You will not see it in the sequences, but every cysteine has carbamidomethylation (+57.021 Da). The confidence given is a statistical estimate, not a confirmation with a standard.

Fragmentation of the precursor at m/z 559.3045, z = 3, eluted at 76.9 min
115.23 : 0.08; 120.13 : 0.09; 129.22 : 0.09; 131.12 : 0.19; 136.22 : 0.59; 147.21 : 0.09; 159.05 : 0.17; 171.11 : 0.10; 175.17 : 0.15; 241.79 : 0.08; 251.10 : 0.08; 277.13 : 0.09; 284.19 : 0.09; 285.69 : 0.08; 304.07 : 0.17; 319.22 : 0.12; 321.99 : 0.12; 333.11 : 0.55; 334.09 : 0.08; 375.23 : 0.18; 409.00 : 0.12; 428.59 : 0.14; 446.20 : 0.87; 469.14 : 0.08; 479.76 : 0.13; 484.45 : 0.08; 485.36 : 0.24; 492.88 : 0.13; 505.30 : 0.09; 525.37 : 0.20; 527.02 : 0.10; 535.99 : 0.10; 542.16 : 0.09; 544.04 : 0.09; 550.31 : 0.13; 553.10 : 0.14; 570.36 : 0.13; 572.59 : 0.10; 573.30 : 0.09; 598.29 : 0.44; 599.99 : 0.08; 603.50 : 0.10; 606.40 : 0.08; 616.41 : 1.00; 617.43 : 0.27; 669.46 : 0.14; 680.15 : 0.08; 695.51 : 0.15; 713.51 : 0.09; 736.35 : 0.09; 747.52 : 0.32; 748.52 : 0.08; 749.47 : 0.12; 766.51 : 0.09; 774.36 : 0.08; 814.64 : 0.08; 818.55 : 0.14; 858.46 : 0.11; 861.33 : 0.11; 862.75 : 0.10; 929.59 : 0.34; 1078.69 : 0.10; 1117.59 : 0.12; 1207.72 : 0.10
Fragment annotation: 175.17 = y1, 333.11 = y3, 446.20 = y4, 616.41 = y6, 747.52 = y7, 818.55 = y8, 1078.69 = y10, 505.30 = y14^3+, 485.36 = b4, 598.29 = b5, 695.51 = b6, 858.46 = b7, 929.59 = b8, 1117.59 = b10, 550.31 = b10-H2O^2+, 570.36 = a5, 136.22 = immonium Y, 617.43 = y6 13C, 748.52 = y7 13C
Top hit: YALHIPYAMGLIGTR (near certain)
Formula: C78H122N20O19S
Calculated mass: 1674.8916 Da
Share of listed intensity explained: 55%
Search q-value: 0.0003
Observed mass: 1674.892 Da
Order taken from the database: A2-H4, G13-T14

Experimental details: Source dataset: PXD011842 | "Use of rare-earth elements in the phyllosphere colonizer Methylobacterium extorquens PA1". This one is from Methylorubrum extorquens PA1. Recorded for this sample: strain: PA1; material: bacterial cells. The peptides come from proteins digested with trypsin. The measurements used Orbitrap Fusion as the mass spectrometer and HCD for fragmentation. MS2 resolution: low (0.5 m/z tolerance).